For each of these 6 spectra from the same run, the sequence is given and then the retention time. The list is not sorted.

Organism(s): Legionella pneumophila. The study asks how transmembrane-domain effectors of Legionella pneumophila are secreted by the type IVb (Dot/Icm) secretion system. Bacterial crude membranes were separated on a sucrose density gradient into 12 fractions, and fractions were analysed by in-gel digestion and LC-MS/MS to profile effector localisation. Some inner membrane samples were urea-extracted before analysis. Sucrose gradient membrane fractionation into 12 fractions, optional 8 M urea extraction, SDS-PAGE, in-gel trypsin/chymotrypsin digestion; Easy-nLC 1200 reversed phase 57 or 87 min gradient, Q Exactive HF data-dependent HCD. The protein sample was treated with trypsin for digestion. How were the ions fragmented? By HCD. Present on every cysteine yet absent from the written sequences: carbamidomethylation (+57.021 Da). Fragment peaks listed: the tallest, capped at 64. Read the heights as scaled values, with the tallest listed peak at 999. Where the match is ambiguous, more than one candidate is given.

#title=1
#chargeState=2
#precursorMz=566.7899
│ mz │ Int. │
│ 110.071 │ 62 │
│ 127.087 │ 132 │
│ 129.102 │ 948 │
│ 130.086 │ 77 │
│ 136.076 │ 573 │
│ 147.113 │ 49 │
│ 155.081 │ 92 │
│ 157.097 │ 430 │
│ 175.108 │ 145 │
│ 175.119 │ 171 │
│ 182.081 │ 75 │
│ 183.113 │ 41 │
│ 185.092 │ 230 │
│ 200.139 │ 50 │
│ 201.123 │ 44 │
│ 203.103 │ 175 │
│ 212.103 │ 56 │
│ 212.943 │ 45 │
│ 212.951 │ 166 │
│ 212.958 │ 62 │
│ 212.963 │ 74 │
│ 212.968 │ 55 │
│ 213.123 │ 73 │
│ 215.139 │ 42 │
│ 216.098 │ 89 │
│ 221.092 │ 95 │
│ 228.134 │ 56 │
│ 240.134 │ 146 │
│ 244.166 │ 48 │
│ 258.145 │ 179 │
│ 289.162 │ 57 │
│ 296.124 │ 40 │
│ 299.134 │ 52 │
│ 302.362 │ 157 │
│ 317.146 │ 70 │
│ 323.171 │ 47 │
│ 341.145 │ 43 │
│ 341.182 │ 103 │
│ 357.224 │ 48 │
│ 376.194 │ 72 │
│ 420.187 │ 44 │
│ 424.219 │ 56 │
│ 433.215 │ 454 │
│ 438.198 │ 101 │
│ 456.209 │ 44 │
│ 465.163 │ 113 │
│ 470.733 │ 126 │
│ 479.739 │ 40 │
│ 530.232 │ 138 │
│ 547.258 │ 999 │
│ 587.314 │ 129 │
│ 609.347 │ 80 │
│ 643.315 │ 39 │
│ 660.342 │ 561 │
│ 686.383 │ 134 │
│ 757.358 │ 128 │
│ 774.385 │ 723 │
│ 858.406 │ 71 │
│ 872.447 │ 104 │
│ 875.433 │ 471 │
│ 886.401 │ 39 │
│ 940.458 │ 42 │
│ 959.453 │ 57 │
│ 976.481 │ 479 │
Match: GVTTNLNGSNR - near certain, 99%
Explained peaks: a2 = 129.10, b2 = 157.10, internal TT-CO = 175.11, y1 = 175.12, internal VT-H2O = 183.11, internal TT-H2O = 185.09, internal NL-CO = 200.14, internal VT = 201.12, internal TT = 203.10, internal TN = 216.10, internal NL = 228.13, b3-H2O = 240.13, b3 = 258.15, y2 = 289.16, internal TTN-H2O = 299.13, internal TTN = 317.15, b4-H2O = 341.18, y3 = 376.19, y4 = 433.22, b5-NH3 = 456.21, y9-H2O++ = 479.74, y5-NH3 = 530.23, y5 = 547.26, y6-NH3 = 643.32, y6 = 660.34, y7-NH3 = 757.36, y7 = 774.39, y8-NH3 = 858.41, y8 = 875.43, y9-NH3 = 959.45, y9 = 976.48
Elution time: 11.2 minutes

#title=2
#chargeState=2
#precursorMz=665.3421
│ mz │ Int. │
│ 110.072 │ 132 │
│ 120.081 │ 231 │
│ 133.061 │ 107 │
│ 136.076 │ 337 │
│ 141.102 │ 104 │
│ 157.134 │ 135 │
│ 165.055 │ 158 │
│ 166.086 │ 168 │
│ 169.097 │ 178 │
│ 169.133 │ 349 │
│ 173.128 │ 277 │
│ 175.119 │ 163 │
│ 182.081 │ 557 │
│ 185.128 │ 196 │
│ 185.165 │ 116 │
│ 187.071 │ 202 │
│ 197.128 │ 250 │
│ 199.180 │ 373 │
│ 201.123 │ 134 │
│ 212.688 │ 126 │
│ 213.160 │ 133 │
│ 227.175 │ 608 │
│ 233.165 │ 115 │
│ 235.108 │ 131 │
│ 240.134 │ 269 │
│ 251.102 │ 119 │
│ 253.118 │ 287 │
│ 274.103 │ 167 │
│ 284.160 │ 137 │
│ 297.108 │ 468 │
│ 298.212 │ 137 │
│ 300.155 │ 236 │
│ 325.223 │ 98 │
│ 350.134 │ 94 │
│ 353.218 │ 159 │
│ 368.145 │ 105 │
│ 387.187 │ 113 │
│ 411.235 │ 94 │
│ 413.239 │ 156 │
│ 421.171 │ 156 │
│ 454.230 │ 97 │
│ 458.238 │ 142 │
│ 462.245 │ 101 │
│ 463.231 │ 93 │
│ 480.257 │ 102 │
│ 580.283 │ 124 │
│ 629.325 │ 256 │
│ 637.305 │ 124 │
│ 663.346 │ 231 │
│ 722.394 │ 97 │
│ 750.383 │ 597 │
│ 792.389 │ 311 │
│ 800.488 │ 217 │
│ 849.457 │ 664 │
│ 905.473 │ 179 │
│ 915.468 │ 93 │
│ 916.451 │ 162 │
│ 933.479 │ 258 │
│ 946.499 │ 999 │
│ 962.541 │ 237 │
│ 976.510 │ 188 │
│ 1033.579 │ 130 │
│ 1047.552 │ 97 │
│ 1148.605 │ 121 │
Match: LGNSHAGIVLADY - near certain, 99%
Explained peaks: immonium H = 110.07, immonium Y = 136.08, y1 = 182.08, y2 = 297.11, internal LAD = 300.16, y3-H2O = 350.13, y3 = 368.15, b6 = 580.28, b7 = 637.31, a8 = 722.39, b8 = 750.38, b9 = 849.46, b10 = 962.54, b11 = 1033.58, b12 = 1148.61
Elution time: 30.5 minutes

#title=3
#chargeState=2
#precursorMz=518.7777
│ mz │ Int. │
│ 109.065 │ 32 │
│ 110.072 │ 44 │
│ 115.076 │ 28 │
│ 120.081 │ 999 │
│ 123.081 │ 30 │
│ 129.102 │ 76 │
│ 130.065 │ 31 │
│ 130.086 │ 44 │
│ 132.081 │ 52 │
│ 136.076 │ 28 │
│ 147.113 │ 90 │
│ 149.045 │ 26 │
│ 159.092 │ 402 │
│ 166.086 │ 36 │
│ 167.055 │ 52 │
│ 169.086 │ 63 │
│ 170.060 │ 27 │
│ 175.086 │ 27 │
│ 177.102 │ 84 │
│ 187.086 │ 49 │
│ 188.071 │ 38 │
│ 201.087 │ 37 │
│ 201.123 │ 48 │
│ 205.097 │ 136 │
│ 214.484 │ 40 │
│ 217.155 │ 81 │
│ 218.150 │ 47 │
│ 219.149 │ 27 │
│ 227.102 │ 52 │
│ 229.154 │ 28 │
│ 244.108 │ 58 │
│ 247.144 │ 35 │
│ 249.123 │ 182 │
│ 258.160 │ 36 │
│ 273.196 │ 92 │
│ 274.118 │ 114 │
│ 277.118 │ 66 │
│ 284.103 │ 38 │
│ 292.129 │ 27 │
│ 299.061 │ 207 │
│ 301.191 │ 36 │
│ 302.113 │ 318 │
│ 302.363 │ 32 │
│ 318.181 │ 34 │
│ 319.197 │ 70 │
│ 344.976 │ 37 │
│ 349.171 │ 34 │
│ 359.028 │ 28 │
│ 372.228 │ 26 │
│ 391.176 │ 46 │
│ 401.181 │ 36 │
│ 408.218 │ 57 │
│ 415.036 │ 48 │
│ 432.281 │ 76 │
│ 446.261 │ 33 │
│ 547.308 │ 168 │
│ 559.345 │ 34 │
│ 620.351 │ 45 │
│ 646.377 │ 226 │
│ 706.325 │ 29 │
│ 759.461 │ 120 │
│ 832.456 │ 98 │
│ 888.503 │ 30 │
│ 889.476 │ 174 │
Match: FGWVDLTAK - near certain, 99%
Explained peaks: immonium F = 120.08, y1-H2O = 129.10, y1-NH3 = 130.09, y1 = 147.11, immonium W = 159.09, a2 = 177.10, b2-H2O = 187.09, y2-NH3 = 201.12, b2 = 205.10, y2 = 218.15, internal GW = 244.11, y3 = 319.20, b3 = 391.18, internal WVD = 401.18, y7-NH3++ = 408.22, y4 = 432.28, y5 = 547.31, y6 = 646.38, y7 = 832.46, y8 = 889.48
Elution time: 37.9 minutes

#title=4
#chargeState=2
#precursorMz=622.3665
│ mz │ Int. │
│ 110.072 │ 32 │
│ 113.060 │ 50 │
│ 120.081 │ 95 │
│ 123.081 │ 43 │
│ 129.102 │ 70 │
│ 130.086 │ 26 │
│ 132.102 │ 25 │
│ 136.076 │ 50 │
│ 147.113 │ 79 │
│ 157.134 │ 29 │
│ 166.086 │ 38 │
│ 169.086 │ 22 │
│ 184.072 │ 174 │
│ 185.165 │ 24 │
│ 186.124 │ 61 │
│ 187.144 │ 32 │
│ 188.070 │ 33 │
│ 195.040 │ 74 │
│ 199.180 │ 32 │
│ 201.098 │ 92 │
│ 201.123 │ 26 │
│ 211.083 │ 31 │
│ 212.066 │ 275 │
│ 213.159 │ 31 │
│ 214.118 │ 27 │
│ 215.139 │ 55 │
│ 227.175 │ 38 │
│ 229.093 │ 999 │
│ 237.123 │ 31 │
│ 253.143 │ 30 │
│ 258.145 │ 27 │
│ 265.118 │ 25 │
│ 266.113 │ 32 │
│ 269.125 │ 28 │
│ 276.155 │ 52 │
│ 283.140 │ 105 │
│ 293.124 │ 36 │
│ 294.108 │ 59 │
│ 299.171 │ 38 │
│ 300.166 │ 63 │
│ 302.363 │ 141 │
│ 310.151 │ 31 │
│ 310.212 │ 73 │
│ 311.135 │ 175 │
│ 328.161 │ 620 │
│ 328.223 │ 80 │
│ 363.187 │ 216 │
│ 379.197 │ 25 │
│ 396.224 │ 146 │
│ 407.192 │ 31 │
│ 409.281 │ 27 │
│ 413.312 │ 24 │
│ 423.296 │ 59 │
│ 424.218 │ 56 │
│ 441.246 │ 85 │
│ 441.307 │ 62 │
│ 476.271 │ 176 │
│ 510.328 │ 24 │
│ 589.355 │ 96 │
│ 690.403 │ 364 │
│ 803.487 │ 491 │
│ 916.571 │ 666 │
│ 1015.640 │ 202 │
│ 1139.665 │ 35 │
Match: NNVLITILSEK - near certain, 99%
Explained peaks: y1-H2O = 129.10, y1-NH3 = 130.09, y1 = 147.11, internal VL-CO = 185.17, internal NV-CO = 186.12, internal IT-CO = 187.14, internal LI-CO = 199.18, a2 = 201.10, internal LS = 201.12, b2-H2O = 211.08, b2-NH3 = 212.07, internal VL = 213.16, internal NV = 214.12, internal IT = 215.14, internal LI = 227.18, b2 = 229.09, y2-H2O = 258.15, y2 = 276.16, a3 = 300.17, b3-H2O = 310.15, internal LIT-H2O = 310.21, b3-NH3 = 311.14, b3 = 328.16, internal LIT = 328.22, y3 = 363.19, b4-NH3 = 424.22, b4 = 441.25, internal LITI = 441.31, y4 = 476.27, y5 = 589.36, y6 = 690.40, y7 = 803.49, y8 = 916.57, y9 = 1015.64
Elution time: 44.6 minutes

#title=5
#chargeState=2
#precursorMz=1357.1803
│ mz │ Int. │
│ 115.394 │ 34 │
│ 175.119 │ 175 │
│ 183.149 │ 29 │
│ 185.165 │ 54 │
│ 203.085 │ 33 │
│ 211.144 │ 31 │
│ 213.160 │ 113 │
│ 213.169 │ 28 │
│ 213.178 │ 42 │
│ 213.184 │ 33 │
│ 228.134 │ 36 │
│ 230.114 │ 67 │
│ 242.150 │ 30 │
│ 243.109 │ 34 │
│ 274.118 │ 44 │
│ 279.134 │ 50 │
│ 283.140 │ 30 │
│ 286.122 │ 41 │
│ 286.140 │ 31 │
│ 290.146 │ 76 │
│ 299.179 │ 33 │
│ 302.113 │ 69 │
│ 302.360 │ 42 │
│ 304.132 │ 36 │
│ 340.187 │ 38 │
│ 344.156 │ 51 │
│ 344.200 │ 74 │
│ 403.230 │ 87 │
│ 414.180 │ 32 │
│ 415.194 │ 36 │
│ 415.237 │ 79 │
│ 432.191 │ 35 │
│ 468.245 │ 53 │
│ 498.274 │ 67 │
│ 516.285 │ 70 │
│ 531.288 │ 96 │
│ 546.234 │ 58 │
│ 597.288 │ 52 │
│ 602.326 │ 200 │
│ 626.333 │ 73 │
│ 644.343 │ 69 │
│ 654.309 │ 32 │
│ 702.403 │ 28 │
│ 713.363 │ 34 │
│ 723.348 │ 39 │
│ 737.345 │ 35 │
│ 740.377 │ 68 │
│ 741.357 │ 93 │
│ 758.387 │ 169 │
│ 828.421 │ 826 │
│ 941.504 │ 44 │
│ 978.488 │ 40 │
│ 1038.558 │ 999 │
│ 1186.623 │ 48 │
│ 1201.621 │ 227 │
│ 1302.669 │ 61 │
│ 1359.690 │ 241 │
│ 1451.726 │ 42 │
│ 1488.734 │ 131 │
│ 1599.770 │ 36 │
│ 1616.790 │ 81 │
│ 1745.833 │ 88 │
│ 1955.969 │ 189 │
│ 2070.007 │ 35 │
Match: LVMATQNPIEQEGTYPLPEAQLDR - near certain, 99%
Explained peaks: y1 = 175.12, internal PI-CO = 183.15, a2 = 185.17, internal MA = 203.09, internal PI = 211.14, b2 = 213.16, internal TQ = 230.11, internal QL = 242.15, internal QN = 243.11, internal MAT-H2O = 286.12, y2 = 290.15, internal MAT = 304.13, internal PIE = 340.19, internal TQN = 344.16, b3 = 344.20, y3 = 403.23, internal ATQN = 415.19, b4 = 415.24, internal MATQ = 432.19, internal PIEQ = 468.25, b5-H2O = 498.27, b5 = 516.29, y4 = 531.29, internal PIEQE = 597.29, y5 = 602.33, b6-H2O = 626.33, b6 = 644.34, internal PIEQEG = 654.31, y6-H2O = 713.36, b7-H2O = 740.38, b7-NH3 = 741.36, b7 = 758.39, y7 = 828.42, y8 = 941.50, y17++ = 978.49, y9 = 1038.56, y10 = 1201.62, y11 = 1302.67, y12 = 1359.69, y13 = 1488.73, y14-NH3 = 1599.77, y14 = 1616.79, y15 = 1745.83, y17 = 1955.97, y18 = 2070.01
Elution time: 38.8 minutes

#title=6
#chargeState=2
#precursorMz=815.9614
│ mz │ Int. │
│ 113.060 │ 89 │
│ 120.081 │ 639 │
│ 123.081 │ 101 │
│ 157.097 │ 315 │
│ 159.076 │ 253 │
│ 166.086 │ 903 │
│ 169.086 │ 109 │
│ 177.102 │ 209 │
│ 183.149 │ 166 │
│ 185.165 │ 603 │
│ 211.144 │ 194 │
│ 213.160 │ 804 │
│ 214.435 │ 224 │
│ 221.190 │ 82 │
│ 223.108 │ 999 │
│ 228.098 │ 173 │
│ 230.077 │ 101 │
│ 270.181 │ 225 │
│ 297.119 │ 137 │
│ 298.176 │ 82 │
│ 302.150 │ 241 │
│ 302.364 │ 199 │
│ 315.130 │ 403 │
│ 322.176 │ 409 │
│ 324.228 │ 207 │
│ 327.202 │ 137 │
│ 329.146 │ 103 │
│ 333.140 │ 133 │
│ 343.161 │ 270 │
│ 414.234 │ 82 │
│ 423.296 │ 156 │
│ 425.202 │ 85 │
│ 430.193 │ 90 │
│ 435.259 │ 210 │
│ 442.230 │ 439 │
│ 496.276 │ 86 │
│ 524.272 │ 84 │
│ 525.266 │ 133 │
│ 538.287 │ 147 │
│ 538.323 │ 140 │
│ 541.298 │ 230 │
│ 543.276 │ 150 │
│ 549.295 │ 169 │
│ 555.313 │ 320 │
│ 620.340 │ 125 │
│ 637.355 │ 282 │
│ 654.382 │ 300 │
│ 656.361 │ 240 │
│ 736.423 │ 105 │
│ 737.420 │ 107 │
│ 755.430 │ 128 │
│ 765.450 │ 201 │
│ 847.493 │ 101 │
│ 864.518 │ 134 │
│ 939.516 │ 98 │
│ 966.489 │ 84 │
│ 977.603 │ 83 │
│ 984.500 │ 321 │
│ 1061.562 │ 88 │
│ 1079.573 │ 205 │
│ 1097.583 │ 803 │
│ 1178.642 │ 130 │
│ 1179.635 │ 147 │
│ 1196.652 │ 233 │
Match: ASSSPIIVDNLVLVGF - very likely, 90%
Explained peaks: immonium F = 120.08, internal VG = 157.10, b2 = 159.08, y1 = 166.09, internal PI-CO = 183.15, internal IV-CO = 185.17, internal PI = 211.14, internal IV = 213.16, y2 = 223.11, b3-H2O = 228.10, internal DN = 230.08, internal LVG = 270.18, internal SPI = 298.18, b4-H2O = 315.13, y3 = 322.18, internal PII = 324.23, internal NLV = 327.20, internal VDN = 329.15, b4 = 333.14, internal DNL = 343.16, internal PIIV = 423.30, b5 = 430.19, y4 = 435.26, internal IVDN = 442.23, b6-H2O = 525.27, internal PIIVD = 538.32, b6 = 543.28, b7 = 656.36, b8-H2O = 737.42, b8 = 755.43, b10-H2O = 966.49, b10 = 984.50, b11-H2O = 1079.57, b11 = 1097.58, b12-H2O = 1178.64, b12-NH3 = 1179.64, b12 = 1196.65
Elution time: 50.6 minutes